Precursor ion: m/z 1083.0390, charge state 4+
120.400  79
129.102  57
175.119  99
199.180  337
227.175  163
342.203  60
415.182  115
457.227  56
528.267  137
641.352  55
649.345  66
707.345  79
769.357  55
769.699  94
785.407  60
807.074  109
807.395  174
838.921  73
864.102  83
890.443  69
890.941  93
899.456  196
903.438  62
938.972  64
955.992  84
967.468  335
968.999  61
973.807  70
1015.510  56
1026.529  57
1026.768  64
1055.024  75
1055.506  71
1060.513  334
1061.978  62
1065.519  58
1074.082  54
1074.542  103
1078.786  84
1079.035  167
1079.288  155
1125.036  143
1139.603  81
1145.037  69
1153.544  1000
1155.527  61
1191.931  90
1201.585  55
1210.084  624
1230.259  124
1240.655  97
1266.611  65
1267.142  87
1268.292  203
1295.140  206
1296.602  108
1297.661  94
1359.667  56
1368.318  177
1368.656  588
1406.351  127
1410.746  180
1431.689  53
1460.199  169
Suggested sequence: ILDDAIDNRLTGIGGSEGILGEWGAENSKNRYEGMITAHR 0.99
Modifications: none; Molecular formula: C184H294N56O63S; Mass error: +0.6 ppm; Explained intensity: 80%; From protein: Glycosyl transferase family 51 (Amuc_2122, B2UPQ3); Order taken from the database: N8-R9, G15-S16, N27-E33, G34-H39
Marked peaks: 175.119 is y1 | 199.180 is a2 | 227.175 is b2 | 342.203 is b3 | 415.182 is LDDA internal | 457.227 is b4 | 528.267 is b5 | 641.352 is b6 | 649.345 is b12²⁺ | 707.345 is y18³⁺ | 769.357 is y20³⁺ | 785.407 is y7 | 838.921 is y14²⁺ | 890.443 is b18-H2O²⁺ | 890.941 is b18-NH3²⁺ | 899.456 is b18²⁺ | 903.438 is y15²⁺ | 938.972 is y16²⁺ | 955.992 is b19²⁺ | 967.468 is y17²⁺ | 973.807 is y27³⁺ | 1026.529 is b9 | 1060.513 is y18²⁺ | 1078.786 is p-NH3⁴⁺ | 1079.035 is p-NH3⁴⁺ M+1 | 1079.288 is p-NH3⁴⁺ M+2 | 1125.036 is y19²⁺ | 1139.603 is b10 | 1145.037 is y20-NH3²⁺ | 1153.544 is y20²⁺ | 1191.931 is y33³⁺ | 1201.585 is y21-NH3²⁺ | 1210.084 is y21²⁺ | 1230.259 is y34³⁺ | 1240.655 is b11 | 1266.611 is y22²⁺ | 1295.140 is y23²⁺ | 1297.661 is b12 | 1359.667 is y24²⁺ | 1368.318 is y38³⁺ | 1368.656 is y38³⁺ M+1 | 1410.746 is b13 | 1431.689 is y26²⁺ | 1460.199 is y27²⁺

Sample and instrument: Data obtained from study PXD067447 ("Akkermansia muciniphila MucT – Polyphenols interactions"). Species: Akkermansia muciniphila ATCC BAA-835. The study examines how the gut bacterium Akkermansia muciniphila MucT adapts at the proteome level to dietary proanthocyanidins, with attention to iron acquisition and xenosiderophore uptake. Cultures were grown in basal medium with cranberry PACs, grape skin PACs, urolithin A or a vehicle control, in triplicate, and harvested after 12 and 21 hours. The sample: strain: MucT (ATCC BAA-835); material: cells; medium: basal medium; treatment: vehicle control; time: 21 h. Proteolytic enzyme: trypsin. Acquired on Orbitrap Exploris 480 with HCD.